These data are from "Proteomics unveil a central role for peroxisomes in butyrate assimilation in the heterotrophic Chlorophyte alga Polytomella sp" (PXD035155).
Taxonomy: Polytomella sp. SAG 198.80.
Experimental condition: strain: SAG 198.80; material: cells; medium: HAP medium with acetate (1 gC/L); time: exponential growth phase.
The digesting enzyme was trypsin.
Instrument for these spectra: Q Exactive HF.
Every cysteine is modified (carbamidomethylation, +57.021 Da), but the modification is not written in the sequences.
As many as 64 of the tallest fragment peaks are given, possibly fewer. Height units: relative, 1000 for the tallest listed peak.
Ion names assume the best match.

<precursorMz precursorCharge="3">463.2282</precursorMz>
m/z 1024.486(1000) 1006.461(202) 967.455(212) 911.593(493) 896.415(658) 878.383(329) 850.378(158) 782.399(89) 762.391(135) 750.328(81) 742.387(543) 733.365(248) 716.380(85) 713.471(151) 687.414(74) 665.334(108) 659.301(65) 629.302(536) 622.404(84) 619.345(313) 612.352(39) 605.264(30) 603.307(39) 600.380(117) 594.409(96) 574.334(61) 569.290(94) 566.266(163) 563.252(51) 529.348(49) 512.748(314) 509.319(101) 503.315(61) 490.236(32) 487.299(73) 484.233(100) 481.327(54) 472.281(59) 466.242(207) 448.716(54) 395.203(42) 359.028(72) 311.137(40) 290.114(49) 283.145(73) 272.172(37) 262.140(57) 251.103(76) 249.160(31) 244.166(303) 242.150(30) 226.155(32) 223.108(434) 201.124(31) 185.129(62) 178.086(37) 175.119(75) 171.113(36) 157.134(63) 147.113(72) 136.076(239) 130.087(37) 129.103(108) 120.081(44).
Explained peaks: 147.11 [y1 +K] | 733.37 [y5] | 896.42 [y6 +Y] | 448.72 [y6²⁺] | 967.46 [y7 +A] | 484.23 [y7²⁺] | 1024.49 [y8 +G] | 512.75 [y8²⁺] | 569.29 [y9²⁺ +L] | 251.10 [b2 +SY] | 129.10 [y1-H2O] | 130.09 [y1-NH3] | 1006.46 [y8-H2O] | 223.11 [a2] | 242.15 [LGA internal] | 136.08 [imm(Y)]
Possible peptides:
1) SYLGAYDRWEK: 0.99
Formula: C64H90N16O19
Error: +4.3 ppm
Intensity explained: 41%
Backbone bonds with an ion: 6 of 10